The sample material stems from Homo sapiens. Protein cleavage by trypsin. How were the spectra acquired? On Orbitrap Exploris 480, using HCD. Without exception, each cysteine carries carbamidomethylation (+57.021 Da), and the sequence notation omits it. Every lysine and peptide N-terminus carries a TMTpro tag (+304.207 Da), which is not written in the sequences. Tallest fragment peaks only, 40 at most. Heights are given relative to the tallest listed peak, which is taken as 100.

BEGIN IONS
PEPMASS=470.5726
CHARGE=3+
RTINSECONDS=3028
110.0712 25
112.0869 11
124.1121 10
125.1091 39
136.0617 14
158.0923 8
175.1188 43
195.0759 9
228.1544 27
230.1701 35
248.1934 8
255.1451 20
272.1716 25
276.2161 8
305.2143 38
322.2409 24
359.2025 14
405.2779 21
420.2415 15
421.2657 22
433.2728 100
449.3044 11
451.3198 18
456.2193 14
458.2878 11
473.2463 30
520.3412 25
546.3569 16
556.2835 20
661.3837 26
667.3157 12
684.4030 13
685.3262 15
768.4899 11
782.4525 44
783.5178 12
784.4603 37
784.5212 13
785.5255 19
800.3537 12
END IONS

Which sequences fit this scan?
#1 QLDEM[+15.9949]NSPR (99%)

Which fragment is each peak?
| m/z | ion |
|---|---|
| 175.1188 | y1 |
| 272.1716 | y2 |
| 359.2025 | y3 |
| 473.2463 | y4 |
| 433.2728 | b1 |
| 546.3569 | b2 |
| 661.3837 | b3 |
| 158.0923 | y1-NH3 |
| 255.1451 | y2-NH3 |
| 456.2193 | y4-NH3 |
| 556.2835 | y5-CH4SO |
| 685.3262 | y6-CH4SO |
| 800.3537 | y7-CH4SO |
| 405.2779 | a1 |
| 112.0869 | imm(R-NH3) |
| 305.2143 | cleaved tag |

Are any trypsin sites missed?
It has none.

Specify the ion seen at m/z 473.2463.
The peak at m/z 473.2463 belongs to y4, i.e. the last 4 residues (NSPR), charge 1+.

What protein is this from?
Sulfotransferase 1E1 (SULT1E1, P49888), residues 94 to 102.

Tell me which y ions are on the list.
y1, y2, y3 and y4.